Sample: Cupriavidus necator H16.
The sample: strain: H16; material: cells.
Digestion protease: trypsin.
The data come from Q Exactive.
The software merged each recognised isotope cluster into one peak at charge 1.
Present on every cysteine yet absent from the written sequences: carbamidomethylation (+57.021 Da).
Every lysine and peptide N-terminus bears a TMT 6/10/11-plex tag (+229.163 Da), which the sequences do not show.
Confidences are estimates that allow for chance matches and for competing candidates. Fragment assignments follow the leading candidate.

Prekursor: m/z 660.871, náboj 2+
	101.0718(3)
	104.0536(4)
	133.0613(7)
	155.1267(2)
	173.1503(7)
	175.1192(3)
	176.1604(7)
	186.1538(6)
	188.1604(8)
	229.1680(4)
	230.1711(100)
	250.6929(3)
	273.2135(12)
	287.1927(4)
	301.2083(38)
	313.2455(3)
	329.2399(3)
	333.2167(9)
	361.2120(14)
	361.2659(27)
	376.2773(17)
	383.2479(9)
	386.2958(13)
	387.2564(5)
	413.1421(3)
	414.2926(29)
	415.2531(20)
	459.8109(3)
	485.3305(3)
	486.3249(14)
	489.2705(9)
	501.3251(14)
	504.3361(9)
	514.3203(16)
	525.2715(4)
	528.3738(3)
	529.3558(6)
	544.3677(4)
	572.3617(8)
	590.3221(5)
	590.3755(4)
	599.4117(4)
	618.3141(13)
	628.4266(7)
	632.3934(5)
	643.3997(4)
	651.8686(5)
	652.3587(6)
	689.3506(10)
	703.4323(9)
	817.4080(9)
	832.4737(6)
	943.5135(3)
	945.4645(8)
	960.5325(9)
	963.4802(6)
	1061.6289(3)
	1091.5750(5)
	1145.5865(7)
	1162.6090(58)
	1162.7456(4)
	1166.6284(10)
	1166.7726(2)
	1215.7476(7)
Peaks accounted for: 230.1711 whole tag; 376.2773 y1; 486.3249 y2-H2O; 361.2120 b1; 618.3141 b3; 689.3506 b4; 703.4323 y4; 817.4080 b5; 333.2167 a1; 489.2705 b2; 960.5325 y6; 504.3361 y2; 945.4645 b6; 832.4737 y5; 652.3587 parent-NH3++; 590.3221 a3; 632.3934 y3; 651.8686 parent-H2O++; 104.0536 Imm-M; 101.0718 Imm-Q; 943.5135 y6-NH3
Sequence: MQEAQQK
Reliability: 99%
Could also be: nothing close
Molecular formula: C50[13C]8H99N13[15N]2O17S | Monoisotopic mass: 1319.7273 Da | Intensity explained: 40% | Bond coverage: 6 of 6 | From protein: Membrane protein involved in colicin uptake (H16_A1430, Q0KBQ6) | Position in protein: 206-212 | Protein's organism: Cupriavidus necator | Neutral mass: 1319.727 Da